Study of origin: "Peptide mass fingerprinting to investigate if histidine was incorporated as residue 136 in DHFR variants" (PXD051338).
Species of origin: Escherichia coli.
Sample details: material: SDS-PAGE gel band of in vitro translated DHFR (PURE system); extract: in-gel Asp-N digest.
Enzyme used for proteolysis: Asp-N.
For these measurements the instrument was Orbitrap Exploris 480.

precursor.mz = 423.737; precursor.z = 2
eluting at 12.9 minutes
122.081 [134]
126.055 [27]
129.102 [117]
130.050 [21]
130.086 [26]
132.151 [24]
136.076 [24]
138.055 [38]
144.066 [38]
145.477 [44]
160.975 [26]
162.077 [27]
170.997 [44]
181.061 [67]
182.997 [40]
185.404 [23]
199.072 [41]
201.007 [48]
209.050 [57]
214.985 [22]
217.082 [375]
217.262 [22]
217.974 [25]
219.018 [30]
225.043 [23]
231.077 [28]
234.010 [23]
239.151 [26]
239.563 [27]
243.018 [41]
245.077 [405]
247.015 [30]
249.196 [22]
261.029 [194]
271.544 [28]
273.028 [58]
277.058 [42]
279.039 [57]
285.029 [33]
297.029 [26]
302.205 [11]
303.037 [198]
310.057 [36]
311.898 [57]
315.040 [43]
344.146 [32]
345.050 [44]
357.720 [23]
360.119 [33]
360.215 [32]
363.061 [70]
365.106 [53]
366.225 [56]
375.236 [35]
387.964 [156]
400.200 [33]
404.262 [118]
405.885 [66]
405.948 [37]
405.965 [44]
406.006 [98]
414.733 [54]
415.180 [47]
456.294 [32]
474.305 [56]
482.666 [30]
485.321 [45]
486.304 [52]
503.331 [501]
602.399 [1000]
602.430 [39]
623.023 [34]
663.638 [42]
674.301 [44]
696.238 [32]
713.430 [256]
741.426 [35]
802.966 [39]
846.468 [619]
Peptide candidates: {"DEVVRTK": "98%"}
Formula: C35H63N11O13 | Intensity explained: 56% | Source protein: Large ribosomal subunit protein uL6 (rplF, P0AG57) | Location: 166-172 | Species: Escherichia coli | Neutral mass: 845.459 Da
Peak identities: [(129.102, "y1-H2O"), (130.086, "y1-NH3"), (217.082, "a2"), (245.077, "b2"), (344.146, "b3"), (366.225, "y6++"), (404.262, "y3"), (414.733, "precursor-H2O++"), (456.294, "int(VVRT)"), (485.321, "y4-H2O"), (486.304, "y4-NH3"), (503.331, "y4"), (602.399, "y5"), (713.430, "y6-H2O"), (846.468, "precursor")]